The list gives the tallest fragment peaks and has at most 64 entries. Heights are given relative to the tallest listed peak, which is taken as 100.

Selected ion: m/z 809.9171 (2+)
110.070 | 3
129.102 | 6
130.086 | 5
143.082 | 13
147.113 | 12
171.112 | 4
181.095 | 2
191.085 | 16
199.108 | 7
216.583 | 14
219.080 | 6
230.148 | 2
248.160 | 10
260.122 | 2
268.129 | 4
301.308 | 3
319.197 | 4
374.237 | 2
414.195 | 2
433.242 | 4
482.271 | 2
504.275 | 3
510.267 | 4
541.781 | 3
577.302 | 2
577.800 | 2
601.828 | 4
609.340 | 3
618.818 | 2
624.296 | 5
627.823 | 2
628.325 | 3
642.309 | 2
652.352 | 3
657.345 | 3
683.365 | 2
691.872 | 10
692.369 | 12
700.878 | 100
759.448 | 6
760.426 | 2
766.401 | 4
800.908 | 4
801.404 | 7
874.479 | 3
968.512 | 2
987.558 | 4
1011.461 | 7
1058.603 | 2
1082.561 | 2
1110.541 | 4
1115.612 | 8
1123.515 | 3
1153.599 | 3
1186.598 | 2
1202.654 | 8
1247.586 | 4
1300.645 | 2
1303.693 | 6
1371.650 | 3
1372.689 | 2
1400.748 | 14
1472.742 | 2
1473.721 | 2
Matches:
- SMPTSGALDRVANATK - 99%
Modified residues: none; Formula: C66H115N21O24S; Precursor error: +3.2 ppm; Explained intensity: 72%; Precursor neutral mass: 1617.820 Da; Residues whose order the peaks leave open: R10-V11
Fragment annotation: y1 = 147.113 | y2 = 248.160 | y3 = 319.197 | y4 = 433.242 | y5 = 504.275 | y7 = 759.448 | y8 = 874.479 | y9 = 987.558 | y10 = 1058.603 | y11 = 1115.612 | y12 = 1202.654 | y12++ = 601.828 | y13 = 1303.693 | y13++ = 652.352 | y14 = 1400.748 | y14++ = 700.878 | y15++ = 766.401 | b2 = 219.080 | b12 = 1186.598 | b13 = 1300.645 | b14 = 1371.650 | y1-H2O = 129.102 | y1-NH3 = 130.086 | y2-H2O = 230.148 | y14-H2O++ = 691.872 | y14-NH3++ = 692.369 | b13-NH3++ = 642.309 | a2 = 191.085 | precursor-H2O++ = 800.908 | precursor-NH3++ = 801.404 | internal VA = 171.112 | internal PT = 199.108

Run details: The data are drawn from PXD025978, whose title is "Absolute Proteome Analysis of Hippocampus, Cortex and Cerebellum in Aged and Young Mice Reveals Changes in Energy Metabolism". Origin (species): Mus musculus. Conditions of this sample: strain: C57BL/10J; extract: SDS lysate, MED FASP LysC and trypsin digest. The protease here was trypsin. The spectra come from Q Exactive HF, and fragmentation was by HCD.